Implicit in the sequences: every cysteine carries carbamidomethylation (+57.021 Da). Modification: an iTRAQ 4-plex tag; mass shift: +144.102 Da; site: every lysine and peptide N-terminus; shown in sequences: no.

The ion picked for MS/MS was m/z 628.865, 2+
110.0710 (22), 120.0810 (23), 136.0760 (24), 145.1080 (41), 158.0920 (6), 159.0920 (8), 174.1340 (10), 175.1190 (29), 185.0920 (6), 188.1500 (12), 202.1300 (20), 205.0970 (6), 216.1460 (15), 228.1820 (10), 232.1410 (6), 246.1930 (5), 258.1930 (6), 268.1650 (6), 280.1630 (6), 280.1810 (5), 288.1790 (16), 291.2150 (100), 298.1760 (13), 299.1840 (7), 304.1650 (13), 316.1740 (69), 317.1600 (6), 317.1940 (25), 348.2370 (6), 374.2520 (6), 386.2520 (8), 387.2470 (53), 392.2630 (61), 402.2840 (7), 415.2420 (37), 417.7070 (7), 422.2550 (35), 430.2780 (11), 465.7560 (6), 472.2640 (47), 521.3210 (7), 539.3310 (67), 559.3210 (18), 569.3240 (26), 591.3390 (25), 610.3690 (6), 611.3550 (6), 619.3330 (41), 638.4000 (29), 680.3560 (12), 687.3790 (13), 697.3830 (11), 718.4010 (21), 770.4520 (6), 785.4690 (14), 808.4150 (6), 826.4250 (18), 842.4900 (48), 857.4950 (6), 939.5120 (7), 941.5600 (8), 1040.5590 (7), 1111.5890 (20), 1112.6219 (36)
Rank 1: GNVGFVFTK (prob. 99%)
Modifications: only the fixed ones
Elemental formula: C54[13C]6H93N13[15N]2O14
Calculated mass: 1255.7168 Da
Explained intensity: 61%
Backbone bonds with an ion: 8 of 8
Protein's organism: Mus musculus
Observed mass: 1255.715 Da
Annotation:
- 291.22: y_1
- 316.17: b_2
- 539.33: y_3
- 392.26: y_2
- 387.25: a_3
- 842.49: y_6
- 472.26: b_4
- 619.33: b_5
- 145.11: intact tag
- 415.24: b_3
- 638.40: y_4
- 591.34: a_5
- 120.08: immonium F
- 718.40: b_6
- 202.13: b_1
- 288.18: a_2
- 785.47: y_5
- 304.17: int. VGF
- 174.13: a_1
- 941.56: y_7
- 521.32: y_3-H2O
- 205.10: int. GF
- 374.25: y_2-H2O

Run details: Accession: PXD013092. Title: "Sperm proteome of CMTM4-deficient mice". Sample: Mus musculus. Recorded for this sample: material: sperm; itraq mix: Cmtm4 knockout and wild type. Digestion: trypsin. The spectra were recorded on Q Exactive.